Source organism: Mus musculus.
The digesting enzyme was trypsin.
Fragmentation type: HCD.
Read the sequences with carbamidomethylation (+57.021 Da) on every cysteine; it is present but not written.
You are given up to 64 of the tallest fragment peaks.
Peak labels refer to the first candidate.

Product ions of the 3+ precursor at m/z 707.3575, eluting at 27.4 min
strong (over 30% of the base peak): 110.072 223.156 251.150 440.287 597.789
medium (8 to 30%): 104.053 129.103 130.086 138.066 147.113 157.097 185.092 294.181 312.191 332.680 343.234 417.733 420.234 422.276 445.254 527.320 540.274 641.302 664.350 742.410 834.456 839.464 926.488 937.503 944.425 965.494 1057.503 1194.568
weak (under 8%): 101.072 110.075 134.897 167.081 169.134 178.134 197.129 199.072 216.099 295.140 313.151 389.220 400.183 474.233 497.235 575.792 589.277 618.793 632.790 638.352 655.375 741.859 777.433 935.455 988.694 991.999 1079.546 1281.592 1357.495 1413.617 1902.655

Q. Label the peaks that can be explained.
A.
147.113: y1+ +K
343.234: y3+ +PV
440.287: y4+ +P
527.320: y5+ +S
655.375: y6+ +Q
742.410: y7+ +S
839.464: y8+ +P
420.234: y8++
926.488: y9+ +S
935.455: y18++
991.999: y19++ +L
251.150: b2+ +HL
664.350: b6+
332.680: b6++
777.433: b7+ +L
389.220: b7++
834.456: b8+ +G
417.733: b8++
965.494: b9+ +M
1079.546: b10+ +N
540.274: b10++
1194.568: b11+ +D
597.789: b11++
1281.592: b12+ +S
641.302: b12++
129.103: y1-H2O+
130.086: y1-NH3+
422.276: y4-H2O+
638.352: y6-NH3+
589.277: b11-NH3++
632.790: b12-NH3++
223.156: a2+
937.503: a9+
157.097: int(SP-CO)
167.081: int(SP-H2O)
169.134: int(PV-CO)
185.092: int(SP)
197.129: int(PV)
216.099: int(SQ)
294.181: int(PPV)
295.140: int(PSQ-H2O)
313.151: int(PSQ)
400.183: int(SPSQ)
497.235: int(PSQSP)
101.072: immonium Q
104.053: immonium M
110.072: immonium H

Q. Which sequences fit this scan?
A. HLGRAELGMNDSPSQSPPVK, 99%